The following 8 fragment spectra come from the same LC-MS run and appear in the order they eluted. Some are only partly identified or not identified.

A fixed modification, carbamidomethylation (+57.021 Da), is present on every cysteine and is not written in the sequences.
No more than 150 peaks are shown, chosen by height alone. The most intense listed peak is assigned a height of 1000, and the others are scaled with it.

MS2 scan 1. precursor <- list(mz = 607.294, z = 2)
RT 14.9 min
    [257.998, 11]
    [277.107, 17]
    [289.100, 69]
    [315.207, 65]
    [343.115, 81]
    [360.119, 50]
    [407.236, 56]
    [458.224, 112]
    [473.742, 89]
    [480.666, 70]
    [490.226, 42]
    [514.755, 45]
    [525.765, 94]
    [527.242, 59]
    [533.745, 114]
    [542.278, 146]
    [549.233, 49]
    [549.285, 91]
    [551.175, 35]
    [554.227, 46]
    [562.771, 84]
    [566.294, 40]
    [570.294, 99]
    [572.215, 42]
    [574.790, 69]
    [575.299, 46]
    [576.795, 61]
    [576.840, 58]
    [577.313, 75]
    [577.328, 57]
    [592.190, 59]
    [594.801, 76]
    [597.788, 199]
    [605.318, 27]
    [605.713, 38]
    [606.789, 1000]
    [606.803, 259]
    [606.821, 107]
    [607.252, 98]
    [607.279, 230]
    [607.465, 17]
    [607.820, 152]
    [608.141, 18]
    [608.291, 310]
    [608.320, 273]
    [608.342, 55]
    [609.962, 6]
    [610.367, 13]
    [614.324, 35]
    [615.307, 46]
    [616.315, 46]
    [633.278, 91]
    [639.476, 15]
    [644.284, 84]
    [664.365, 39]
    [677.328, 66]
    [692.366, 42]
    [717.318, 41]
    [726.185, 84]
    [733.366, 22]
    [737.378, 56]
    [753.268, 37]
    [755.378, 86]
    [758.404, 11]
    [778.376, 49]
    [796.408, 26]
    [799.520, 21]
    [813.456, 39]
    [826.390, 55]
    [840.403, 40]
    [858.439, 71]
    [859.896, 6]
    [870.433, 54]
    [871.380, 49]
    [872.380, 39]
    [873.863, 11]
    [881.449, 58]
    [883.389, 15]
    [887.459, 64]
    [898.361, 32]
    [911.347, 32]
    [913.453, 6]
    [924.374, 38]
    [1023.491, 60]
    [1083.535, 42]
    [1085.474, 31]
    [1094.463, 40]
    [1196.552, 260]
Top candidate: KDVDN[Deamidated]AYM[Oxidation]IK, very low, 35%
Labelled peaks:
ion	m/z
b4	458.224
y4	570.294
b6	644.284
a3	315.207
y5-CH4SO	577.328
y3	407.236
y7	871.380
y7 13C	872.380
y9	1085.474

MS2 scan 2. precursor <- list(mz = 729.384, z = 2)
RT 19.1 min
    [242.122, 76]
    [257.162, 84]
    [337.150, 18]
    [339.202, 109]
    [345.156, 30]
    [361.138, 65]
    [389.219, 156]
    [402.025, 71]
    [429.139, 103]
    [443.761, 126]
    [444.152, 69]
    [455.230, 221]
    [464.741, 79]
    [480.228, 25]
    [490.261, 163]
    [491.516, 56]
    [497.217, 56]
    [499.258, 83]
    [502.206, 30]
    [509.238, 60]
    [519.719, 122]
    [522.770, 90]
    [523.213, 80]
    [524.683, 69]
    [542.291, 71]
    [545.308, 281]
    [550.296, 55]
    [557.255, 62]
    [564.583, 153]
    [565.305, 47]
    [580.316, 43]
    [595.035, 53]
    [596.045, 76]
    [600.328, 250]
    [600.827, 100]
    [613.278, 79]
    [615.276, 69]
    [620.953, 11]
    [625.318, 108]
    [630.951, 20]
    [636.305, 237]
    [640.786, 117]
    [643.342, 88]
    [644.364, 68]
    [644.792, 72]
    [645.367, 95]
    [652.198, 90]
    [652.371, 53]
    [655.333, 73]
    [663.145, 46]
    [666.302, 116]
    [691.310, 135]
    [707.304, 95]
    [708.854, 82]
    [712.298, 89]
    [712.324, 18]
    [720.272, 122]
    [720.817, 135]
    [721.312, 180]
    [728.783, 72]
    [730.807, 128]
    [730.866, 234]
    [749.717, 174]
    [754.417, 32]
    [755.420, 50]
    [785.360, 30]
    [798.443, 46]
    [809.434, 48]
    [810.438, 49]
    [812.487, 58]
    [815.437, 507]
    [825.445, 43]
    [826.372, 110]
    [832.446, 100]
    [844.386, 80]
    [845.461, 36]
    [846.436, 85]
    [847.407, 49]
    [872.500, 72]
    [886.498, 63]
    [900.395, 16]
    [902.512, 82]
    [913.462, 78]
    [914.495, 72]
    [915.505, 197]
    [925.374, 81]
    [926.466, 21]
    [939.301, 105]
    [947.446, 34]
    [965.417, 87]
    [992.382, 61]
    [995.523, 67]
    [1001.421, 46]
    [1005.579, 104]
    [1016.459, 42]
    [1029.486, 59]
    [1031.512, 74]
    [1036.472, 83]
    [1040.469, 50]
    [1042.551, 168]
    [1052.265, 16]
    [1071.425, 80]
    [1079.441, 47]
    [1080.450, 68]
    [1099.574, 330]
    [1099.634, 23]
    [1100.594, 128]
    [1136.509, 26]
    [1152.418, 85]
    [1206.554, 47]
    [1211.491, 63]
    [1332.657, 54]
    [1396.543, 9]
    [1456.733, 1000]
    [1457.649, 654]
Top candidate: SATVGQVGNVGVNQK, high, 99%
Elemental formula: C60H104N20O22; Explained intensity: 16%; Specificity: one end was not made by the enzyme
Labelled peaks:
ion	m/z
y8	815.437
y11	1099.574
y5	545.308
y10	1042.551
y3	389.219
b7-H2O	625.318
b7	643.342
b10	913.462
y9	914.495
y6	644.364
y11++	550.296

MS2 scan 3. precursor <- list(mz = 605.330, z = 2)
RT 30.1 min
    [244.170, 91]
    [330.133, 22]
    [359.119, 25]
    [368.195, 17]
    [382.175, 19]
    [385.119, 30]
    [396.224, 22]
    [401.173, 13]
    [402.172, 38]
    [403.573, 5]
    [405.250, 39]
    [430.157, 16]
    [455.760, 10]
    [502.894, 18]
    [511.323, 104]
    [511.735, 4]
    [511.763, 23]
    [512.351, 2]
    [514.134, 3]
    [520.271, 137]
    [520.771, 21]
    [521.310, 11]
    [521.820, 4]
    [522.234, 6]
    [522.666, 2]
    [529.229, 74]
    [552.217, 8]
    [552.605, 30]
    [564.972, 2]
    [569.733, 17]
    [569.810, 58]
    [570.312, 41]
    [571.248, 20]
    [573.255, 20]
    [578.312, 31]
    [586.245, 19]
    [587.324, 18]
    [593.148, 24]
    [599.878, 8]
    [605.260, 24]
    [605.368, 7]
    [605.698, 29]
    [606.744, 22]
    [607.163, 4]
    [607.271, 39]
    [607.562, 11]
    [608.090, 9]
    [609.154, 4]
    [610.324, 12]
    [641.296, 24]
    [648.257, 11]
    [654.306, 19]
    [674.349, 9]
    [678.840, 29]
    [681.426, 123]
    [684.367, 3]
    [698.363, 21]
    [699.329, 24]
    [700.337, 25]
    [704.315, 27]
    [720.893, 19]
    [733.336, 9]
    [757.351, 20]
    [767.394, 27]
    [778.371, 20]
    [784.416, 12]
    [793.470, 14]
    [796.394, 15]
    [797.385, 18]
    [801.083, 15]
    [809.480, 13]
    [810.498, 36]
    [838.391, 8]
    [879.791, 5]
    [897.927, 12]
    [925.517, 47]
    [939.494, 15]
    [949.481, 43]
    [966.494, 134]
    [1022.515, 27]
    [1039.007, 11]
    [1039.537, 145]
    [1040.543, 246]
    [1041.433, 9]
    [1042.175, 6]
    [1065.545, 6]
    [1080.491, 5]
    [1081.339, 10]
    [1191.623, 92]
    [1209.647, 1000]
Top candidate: AVN[Deamidated]DQGLGPIPK, fairly high, 90%
Elemental formula: C53H88N14O18; Explained intensity: 60%
Labelled peaks:
ion	m/z
precursor	1209.647
y10	1039.537
y10++	520.271
b10	966.494
y7	681.426
y5	511.323
y2	244.170
b5	529.229
y11++	569.810
b10-NH3	949.481
y11++ 13C	570.312
y8++	405.250
y10-NH3	1022.515
N[Deamidated]DQ internal	359.119
b7	699.329
y10-NH3++	511.763
y10++ 13C	520.771
b6	586.245
b4	401.173
y8	809.480

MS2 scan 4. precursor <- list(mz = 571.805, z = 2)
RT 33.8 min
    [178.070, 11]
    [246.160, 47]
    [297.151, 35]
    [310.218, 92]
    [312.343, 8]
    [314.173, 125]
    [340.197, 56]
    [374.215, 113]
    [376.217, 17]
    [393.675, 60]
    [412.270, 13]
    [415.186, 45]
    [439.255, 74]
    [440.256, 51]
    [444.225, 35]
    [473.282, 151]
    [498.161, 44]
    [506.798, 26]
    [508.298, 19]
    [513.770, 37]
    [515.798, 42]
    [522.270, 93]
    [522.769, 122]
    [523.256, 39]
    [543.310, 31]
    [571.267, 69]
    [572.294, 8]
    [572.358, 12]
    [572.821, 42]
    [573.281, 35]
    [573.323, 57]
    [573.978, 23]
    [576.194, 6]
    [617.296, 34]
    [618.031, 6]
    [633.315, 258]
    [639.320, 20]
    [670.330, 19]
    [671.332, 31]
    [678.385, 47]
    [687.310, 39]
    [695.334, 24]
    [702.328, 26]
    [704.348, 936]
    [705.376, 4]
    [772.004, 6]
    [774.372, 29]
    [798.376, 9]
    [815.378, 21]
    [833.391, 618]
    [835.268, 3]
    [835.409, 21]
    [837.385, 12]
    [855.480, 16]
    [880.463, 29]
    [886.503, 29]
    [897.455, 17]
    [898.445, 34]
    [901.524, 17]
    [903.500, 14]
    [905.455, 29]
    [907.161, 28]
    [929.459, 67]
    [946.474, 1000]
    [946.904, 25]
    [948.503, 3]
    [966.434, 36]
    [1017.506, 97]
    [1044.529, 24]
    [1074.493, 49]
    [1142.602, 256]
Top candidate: [Delta:H(2)C(2)]-VALEACVQAR, fairly high, 85%
Explained intensity: 70%; Protein match: Ribulose bisphosphate carboxylase large chain (rbcL, O03042)
Labelled peaks:
ion	m/z
y8	946.474
y6	704.348
y7	833.391
y5	633.315
precursor	1142.602
y4	473.282
ALE internal	314.173
y3	374.215
y9	1017.506
b3	310.218
b4	439.255
y8-NH3	929.459
y2	246.160
y7-H2O	815.378
b6	670.330
b8	897.455

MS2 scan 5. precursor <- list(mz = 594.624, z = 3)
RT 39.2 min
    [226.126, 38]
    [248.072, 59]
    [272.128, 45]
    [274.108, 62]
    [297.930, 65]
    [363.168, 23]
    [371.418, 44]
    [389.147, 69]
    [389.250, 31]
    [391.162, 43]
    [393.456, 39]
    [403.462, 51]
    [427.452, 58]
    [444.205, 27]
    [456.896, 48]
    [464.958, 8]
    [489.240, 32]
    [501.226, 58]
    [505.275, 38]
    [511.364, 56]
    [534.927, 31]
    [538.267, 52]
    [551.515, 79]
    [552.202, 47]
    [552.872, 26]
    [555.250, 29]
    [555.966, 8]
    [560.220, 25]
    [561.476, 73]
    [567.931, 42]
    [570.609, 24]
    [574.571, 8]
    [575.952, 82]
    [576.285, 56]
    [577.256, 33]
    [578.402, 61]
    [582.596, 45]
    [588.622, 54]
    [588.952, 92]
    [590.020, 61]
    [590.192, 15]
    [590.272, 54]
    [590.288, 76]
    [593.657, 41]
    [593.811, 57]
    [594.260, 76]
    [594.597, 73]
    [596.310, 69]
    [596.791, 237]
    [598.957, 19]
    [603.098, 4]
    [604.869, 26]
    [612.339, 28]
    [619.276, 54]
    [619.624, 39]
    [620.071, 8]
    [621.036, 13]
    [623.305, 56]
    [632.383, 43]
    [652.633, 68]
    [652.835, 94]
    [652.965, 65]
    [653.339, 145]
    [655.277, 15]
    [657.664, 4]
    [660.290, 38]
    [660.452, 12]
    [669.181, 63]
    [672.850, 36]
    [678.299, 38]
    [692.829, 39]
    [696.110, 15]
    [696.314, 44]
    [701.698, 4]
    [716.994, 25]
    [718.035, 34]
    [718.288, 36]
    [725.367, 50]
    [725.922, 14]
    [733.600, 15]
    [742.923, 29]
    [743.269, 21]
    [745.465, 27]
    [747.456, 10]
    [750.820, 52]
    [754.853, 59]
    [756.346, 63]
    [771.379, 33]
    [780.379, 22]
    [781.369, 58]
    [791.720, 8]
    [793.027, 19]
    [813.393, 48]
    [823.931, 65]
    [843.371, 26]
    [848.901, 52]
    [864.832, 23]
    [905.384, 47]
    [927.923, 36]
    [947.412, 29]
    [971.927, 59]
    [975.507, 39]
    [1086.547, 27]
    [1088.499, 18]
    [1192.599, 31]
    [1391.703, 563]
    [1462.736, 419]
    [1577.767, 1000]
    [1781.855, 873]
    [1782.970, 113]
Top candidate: GFDASLSEDDIKN[Deamidated]TLR, fairly high, 95%
Elemental formula: C75H120N20O30; Explained intensity: 47%
Labelled peaks:
ion	m/z
y14	1577.767
precursor	1781.855
y12	1391.703
y13	1462.736
y11++ 13C	653.339
y11++	652.835
precursor-NH3+++	588.952
precursor-H2O+++	588.622
y5	632.383
b4	391.162
y8	975.507
b7-H2O	660.290
b7	678.299
y3	389.250
y6	745.465
y9-H2O	1086.547
a4	363.168
y14-H2O++	780.379

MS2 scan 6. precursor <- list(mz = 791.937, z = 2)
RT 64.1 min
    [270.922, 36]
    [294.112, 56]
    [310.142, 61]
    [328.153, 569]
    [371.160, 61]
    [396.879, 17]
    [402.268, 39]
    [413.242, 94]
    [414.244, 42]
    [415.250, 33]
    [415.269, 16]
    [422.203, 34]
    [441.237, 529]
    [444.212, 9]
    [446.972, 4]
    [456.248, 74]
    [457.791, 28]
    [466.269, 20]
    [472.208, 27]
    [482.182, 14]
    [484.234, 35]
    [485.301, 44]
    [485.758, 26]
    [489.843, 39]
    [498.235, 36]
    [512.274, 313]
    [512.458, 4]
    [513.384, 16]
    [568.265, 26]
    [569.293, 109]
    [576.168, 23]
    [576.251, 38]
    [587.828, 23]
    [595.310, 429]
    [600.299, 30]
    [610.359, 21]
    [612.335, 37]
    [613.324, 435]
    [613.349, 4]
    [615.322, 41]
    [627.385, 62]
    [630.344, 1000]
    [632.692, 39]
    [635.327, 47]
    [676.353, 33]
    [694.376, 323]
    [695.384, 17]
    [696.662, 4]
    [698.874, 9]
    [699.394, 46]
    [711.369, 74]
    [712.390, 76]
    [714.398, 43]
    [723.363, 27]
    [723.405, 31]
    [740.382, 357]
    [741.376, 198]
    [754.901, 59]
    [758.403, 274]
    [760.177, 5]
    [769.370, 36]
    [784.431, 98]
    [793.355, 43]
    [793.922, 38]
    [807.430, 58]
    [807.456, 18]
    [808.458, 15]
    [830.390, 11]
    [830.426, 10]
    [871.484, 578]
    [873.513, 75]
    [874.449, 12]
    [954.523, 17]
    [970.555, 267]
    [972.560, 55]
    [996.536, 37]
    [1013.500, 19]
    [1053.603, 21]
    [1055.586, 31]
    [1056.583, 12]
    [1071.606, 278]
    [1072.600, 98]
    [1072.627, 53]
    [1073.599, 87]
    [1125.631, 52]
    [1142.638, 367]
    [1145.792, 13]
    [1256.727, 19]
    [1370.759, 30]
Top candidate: [Delta:H(2)C(2)]-VSDIATVLQPGDTLK, fairly high, 90%
Explained intensity: 77%
Labelled peaks:
ion	m/z
y6	630.344
y8	871.484
b3	328.153
b4	441.237
b6	613.324
b6-H2O	595.310
y11	1142.638
y7-H2O	740.382
b7-H2O	694.376
b5	512.274
y10	1071.606
y7	758.403
y9	970.555
y7-NH3	741.376
y10 13C	1072.600
a4	413.242
y10 13C2	1073.599
b7	712.390
PGDT internal	371.160
b3-H2O	310.142
y11-NH3	1125.631
a4 13C	414.244
y6-H2O	612.335
y13	1370.759
y10-H2O	1053.603
b8-H2O	807.456
b7-H2O 13C	695.384
b8-H2O 13C	808.458

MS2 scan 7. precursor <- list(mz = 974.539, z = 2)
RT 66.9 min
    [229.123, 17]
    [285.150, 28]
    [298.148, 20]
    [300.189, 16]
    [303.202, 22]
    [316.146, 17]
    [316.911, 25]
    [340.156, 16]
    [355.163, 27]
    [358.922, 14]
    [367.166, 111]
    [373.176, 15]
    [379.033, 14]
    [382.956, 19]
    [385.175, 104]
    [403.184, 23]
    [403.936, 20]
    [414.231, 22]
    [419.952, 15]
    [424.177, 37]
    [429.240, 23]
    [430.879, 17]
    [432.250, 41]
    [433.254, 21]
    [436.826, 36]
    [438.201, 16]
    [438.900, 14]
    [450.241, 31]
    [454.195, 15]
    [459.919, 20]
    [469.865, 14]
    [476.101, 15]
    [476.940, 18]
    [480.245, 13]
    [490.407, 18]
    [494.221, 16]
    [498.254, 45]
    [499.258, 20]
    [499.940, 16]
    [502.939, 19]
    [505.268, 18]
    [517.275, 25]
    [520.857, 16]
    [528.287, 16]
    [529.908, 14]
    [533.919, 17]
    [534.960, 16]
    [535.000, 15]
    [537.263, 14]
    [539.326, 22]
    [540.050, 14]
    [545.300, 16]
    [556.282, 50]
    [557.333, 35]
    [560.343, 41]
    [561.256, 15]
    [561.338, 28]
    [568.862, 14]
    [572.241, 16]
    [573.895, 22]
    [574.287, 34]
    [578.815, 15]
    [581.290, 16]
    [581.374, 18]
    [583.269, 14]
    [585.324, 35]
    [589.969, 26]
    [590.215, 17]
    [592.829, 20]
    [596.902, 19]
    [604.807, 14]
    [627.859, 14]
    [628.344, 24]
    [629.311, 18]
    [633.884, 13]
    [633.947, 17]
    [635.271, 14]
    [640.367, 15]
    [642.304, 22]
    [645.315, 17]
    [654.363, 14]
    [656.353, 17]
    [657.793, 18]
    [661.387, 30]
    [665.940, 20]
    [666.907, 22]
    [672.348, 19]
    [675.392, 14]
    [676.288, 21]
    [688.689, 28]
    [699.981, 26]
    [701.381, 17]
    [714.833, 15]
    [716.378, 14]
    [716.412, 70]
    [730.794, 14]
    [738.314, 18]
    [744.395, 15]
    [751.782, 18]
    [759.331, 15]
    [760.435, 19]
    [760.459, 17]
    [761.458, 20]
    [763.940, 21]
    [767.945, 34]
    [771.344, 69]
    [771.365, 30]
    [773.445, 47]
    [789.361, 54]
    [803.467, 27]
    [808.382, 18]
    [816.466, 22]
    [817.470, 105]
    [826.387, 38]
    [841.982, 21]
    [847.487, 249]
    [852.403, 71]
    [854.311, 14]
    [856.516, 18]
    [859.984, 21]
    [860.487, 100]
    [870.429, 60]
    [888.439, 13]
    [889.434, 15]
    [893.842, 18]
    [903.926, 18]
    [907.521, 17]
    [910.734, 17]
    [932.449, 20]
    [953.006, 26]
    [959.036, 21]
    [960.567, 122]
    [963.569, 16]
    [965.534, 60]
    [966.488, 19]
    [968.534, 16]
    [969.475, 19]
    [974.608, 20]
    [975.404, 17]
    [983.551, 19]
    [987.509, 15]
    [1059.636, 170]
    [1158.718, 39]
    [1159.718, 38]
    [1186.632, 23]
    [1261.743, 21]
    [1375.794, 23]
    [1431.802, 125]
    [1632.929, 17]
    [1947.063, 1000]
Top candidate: DLSSIGDTVVISVTKEGVK picked at isotope +1, high, 99%
Elemental formula: C84H147N21O31; Explained intensity: 51%
Labelled peaks:
ion	m/z
precursor	1947.063
y8	847.487
y10	1059.636
y14	1431.802
y9	960.567
b4-H2O	385.175
y17++ 13C	860.487
y14++	716.412
b8-H2O	771.344
precursor-NH3++	965.534
b9-H2O	870.429
b8	789.361
b5-H2O	498.254
y4	432.250
y5	560.343
y11	1158.718
y11 13C	1159.718
y6	661.387
b4	403.184
y4-H2O	414.231
y3	303.202
y16++	816.466
y4 13C	433.254
y17++	859.984
y15-H2O++	763.940
b5-H2O 13C	499.258
y7 13C	761.458
b10-H2O	969.475
b3	316.146
y7	760.459
y18-H2O++	907.521
b10	987.509
b9	888.439

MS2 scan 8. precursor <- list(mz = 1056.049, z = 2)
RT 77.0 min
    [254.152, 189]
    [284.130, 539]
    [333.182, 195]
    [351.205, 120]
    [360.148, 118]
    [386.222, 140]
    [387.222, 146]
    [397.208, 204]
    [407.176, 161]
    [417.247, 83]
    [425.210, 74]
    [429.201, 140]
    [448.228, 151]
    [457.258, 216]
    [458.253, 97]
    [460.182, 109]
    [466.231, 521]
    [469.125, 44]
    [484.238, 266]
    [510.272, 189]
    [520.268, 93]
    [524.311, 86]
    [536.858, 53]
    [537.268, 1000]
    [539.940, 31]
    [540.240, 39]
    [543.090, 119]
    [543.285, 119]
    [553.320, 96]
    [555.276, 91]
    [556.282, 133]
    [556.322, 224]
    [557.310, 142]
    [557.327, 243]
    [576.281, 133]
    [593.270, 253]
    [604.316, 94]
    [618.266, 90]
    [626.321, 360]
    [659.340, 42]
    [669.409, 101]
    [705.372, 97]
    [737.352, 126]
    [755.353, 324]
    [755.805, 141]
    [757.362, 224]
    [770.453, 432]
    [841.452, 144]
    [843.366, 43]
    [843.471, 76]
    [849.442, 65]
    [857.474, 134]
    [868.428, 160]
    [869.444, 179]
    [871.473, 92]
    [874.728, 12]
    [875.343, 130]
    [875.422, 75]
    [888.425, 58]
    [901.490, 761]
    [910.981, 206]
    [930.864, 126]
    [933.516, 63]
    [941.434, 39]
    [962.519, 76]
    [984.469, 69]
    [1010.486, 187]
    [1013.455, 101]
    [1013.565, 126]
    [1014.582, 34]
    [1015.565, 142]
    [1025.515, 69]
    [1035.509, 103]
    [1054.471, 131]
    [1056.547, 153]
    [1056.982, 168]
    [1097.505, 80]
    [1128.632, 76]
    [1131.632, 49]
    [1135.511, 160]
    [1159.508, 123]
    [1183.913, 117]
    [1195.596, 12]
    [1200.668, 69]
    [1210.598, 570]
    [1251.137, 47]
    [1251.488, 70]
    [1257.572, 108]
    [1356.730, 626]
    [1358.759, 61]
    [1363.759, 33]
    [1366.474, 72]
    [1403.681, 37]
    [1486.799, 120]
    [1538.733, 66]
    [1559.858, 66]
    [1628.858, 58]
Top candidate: [Delta:H(2)C(2)]-AGELSAAEIDNLMTIVANPR, fairly high, 90%
Explained intensity: 48%
Labelled peaks:
ion	m/z
b6-H2O	537.268
y8	901.490
y12	1356.730
b12	1210.598
b3	284.130
b5-H2O	466.231
y7	770.453
b7	626.321
b8	755.353
b5	484.238
y5	556.322
y4	457.258
b4	397.208
b9	868.428
y3	386.222
AEID internal	429.201
b8-H2O	737.352
y6	669.409
b6	555.276
b11	1097.505
y10	1128.632
b15-NH3	1538.733
y16-NH3++	849.442
y9	1014.582

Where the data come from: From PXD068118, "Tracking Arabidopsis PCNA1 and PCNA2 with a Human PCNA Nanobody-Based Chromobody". Species sampled: Arabidopsis thaliana. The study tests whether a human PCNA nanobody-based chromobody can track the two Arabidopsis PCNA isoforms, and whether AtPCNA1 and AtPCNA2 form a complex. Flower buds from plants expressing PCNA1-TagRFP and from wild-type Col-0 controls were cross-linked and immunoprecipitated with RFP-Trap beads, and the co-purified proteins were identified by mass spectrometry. Sample details: material: flower buds; genotype: pPCNA1-PCNA1-TagRFP expressing; treatment: pull-down with RFP-Trap; extract: formaldehyde cross-linked RFP-Trap immunoprecipitate. The protein sample was treated with trypsin for digestion. Recorded on timsTOF Pro 2.